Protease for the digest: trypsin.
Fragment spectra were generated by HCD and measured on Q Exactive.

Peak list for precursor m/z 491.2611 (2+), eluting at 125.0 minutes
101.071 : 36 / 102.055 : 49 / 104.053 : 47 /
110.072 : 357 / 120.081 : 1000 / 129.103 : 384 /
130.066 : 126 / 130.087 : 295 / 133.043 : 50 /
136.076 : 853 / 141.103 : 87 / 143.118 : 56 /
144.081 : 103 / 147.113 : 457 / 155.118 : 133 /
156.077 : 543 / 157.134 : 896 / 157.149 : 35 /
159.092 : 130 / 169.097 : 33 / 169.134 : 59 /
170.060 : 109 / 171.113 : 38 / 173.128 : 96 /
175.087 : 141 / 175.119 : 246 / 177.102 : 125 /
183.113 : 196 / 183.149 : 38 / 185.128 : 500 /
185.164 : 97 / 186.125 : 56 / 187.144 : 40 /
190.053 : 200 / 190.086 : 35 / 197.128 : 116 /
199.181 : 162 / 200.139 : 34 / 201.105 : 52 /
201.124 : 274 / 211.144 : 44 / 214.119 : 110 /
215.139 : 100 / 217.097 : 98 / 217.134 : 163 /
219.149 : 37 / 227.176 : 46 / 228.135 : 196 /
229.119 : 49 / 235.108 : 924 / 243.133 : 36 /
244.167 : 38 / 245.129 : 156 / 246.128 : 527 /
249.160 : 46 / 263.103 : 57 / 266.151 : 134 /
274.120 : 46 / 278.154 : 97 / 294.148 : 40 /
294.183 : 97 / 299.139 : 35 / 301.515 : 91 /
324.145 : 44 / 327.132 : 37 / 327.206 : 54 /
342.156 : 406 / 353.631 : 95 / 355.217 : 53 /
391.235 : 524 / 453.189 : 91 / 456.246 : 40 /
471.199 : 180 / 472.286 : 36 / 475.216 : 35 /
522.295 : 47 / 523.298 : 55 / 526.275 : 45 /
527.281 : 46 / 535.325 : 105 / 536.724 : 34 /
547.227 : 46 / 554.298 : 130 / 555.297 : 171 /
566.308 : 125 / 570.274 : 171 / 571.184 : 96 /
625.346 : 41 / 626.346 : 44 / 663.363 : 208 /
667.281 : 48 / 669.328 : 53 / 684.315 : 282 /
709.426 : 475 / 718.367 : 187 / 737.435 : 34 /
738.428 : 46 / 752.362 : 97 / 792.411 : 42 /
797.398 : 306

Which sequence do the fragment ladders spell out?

For the precursor at m/z 491.2611 in charge state 2+, the neutral mass is 980.508 Da.

The y series goes from the C-terminus, and its starting value is water plus a proton (19.018):
y1 156.077: +137.059 = H
y2 342.156: +186.079 = W
y3 471.199: +129.043 = E
y4 570.274: +99.075 = V
y5 684.315: +114.041 = N
y6 797.398: +113.083 = L/I
Between the last y ion and the whole peptide (MH+): 184.12 = possibly A + L/I

What the steps support is [gap 184.12]LNVEWH; they leave the rest open. Any L could be I.

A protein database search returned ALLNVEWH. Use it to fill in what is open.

The gap of 184.12 is AL, calculated 184.121.
Whole peptide: calculated 980.508 Da, measured 980.508.

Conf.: almost certain
Peak assignments: 156.08 (y1), 342.16 (y2), 471.20 (y3), 570.27 (y4), 684.32 (y5), 797.40 (y6), 185.13 (b2), 324.15 (y2-H2O), 453.19 (y3-H2O), 667.28 (y5-NH3), 157.13 (a2), 456.25 (internal LNVE), 102.06 (imm. E), 110.07 (imm. H), 159.09 (imm. W)